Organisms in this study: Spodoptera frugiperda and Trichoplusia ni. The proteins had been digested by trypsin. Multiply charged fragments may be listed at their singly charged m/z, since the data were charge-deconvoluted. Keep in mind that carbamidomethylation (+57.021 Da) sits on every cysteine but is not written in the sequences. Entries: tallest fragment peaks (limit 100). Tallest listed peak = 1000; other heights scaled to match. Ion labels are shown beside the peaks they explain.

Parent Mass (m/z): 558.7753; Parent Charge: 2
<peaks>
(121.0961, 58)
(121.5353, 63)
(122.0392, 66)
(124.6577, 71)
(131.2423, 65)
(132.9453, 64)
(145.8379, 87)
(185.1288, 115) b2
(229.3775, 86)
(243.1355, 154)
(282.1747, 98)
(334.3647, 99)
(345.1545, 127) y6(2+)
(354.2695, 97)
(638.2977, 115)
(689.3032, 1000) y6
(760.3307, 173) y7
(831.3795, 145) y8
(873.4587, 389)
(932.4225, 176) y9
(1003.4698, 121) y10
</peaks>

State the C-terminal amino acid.
R, arginine.

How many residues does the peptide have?
Length: 11 residues.

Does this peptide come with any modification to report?
None.

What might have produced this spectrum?
1) IATAAPCGEAR, probability 99%

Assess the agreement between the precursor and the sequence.
The error is -2.9 ppm relative to the theoretical m/z of 558.7769.